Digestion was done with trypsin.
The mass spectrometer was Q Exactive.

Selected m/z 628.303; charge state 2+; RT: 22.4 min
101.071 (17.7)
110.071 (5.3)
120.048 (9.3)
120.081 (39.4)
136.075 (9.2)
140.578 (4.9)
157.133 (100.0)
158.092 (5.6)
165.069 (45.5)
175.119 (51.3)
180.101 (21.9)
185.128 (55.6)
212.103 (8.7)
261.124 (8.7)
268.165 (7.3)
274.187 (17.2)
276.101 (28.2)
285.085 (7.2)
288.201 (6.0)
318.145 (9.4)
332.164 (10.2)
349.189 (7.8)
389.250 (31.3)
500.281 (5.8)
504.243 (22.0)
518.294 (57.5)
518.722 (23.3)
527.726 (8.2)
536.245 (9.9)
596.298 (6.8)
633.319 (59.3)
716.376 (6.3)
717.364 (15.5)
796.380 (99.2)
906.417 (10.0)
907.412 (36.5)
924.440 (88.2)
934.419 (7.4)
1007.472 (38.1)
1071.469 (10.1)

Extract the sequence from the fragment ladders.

The precursor at m/z 628.303, charge 2+, has a neutral mass of 1254.591 Da.

The y-ion series, read from the C-terminus, with a start of 19.018 (water plus a proton):
y1 175.119: +156.101 = R
y2 288.201: +113.082 = L/I
y3 389.250: +101.049 = T
y4 518.294: +129.044 = E
y5 633.319: +115.025 = D
y6 796.380: +163.061 = Y
y7 924.440: +128.060 = Q
y8 1071.469: +147.029 = M(+15.99)
From the last y ion to the intact peptide (MH+): 184.13 = maybe A + L/I; order not shown

Take a proton (1.007) as the start and read the b series from the N-terminus:
b2 185.128: +184.121 = maybe A + L/I; order not shown
b3 332.164: +147.036 = M(+15.99)

Reading, N- to C-terminus: {184.121}M[+15.9949]QYDETLR (unresolved stretches are given as masses). Leu and Ile weigh the same, so both are written L.

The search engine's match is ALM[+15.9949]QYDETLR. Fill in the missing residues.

184.121 = AL (calculated 184.121)
The whole peptide comes to 1254.591 Da, against 1254.591 measured.

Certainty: 0.99
Annotation: imm(Q) at 101.071; imm(Y) at 136.075; a2+ at 157.133; y1-NH3+ at 158.092; y1+ at 175.119; b2+ at 185.128; LM[+15.9949] internal at 261.124; b3-CH4SO+ at 268.165; M[+15.9949]Q internal at 276.101; y2+ at 288.201; b3+ at 332.164; y3+ at 389.250; y4-H2O+ at 500.281; y8-CH4SO++ at 504.243; y4+ at 518.294; y8-NH3++ at 527.726; y8++ at 536.245; y5+ at 633.319; y6+ at 796.380; y7-H2O+ at 906.417; y7-NH3+ at 907.412; y7+ at 924.440; y8-CH4SO+ at 1007.472; y8+ at 1071.469